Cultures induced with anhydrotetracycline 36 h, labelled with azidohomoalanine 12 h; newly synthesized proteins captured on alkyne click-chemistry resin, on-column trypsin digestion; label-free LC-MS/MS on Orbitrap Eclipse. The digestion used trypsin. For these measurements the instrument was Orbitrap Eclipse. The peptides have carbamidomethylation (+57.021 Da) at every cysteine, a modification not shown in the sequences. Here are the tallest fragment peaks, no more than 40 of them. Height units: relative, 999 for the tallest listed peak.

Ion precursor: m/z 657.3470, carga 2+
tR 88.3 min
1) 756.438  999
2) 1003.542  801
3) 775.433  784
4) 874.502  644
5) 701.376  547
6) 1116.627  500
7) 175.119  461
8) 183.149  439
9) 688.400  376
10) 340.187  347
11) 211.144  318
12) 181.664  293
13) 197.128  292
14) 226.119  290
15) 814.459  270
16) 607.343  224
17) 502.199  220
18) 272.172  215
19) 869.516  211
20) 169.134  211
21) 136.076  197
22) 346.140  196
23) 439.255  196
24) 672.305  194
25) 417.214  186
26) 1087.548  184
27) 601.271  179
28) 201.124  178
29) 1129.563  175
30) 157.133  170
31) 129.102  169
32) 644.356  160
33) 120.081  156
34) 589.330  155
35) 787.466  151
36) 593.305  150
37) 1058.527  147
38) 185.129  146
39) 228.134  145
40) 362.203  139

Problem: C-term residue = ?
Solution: R = arginine.

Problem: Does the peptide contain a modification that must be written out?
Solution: No, none.

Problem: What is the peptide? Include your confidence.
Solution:
1) LAADELGPSWVR, very strong, 99%

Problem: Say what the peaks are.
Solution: y1+ (175.119); y5+ (644.356); y6+ (701.376); y7+ (814.459); y9+ (1058.527); y10+ (1129.563); b2+ (185.129); a2+ (157.133)
Looks chimeric with: VPLEVSTEALVR [z=2] - b2+ (197.128); b4+ (439.255); y6+ (688.400); y7+ (775.433); y8+ (874.502); y9+ (1003.542); y10+ (1116.627)